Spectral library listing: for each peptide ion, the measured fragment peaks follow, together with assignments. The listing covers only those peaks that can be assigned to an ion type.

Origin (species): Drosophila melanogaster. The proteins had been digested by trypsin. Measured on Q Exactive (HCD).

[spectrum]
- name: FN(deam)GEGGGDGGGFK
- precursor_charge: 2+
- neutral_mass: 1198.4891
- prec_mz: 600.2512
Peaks
102.055;8 imm. E,
120.081;100 imm. F,
129.102;22 y1-H2O,
130.086;8 y1-NH3,
145.061;2 int N(deam)G-CO,
147.113;15 y1,
159.076;6 int GE-CO,
173.056;5 int N(deam)G,
187.071;3 int GE,
244.092;3 int GEG,
263.103;8 b2,
294.181;4 y2,
302.097;8 int N(deam)GE,
320.124;3 b3,
351.202;3 y3,
408.223;4 y4,
465.245;16 y5,
580.274;3 y6,
637.293;6 y7,
694.315;11 y8,
751.336;33 y9,
880.379;5 y10,
937.401;11 y11,
1034.424;3 y12-H2O,
1052.428;14 y12
How sure: very strong

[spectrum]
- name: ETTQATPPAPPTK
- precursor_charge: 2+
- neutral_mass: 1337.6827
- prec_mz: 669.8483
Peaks
101.071;15 imm. Q,
102.055;7 a1,
129.103;22 y1-H2O,
130.086;7 y1-NH3,
147.113;13 y1,
173.093;6 int AT,
203.103;8 a2,
212.103;8 int TQ-H2O,
213.087;15 b2-H2O,
230.114;21 int TQ,
231.098;9 b2,
266.150;9 int PPA,
301.152;11 int TQA,
313.151;7 int TTQ-H2O,
314.133;8 b3-H2O,
331.161;8 int TTQ,
345.214;9 y3,
424.255;9 y4-H2O,
442.194;11 b4-H2O,
442.266;82 y4,
513.229;10 b5-H2O,
513.304;6 y5,
610.355;9 y6,
707.409;100 y7,
808.462;20 y8,
879.500;21 y9
How sure: very strong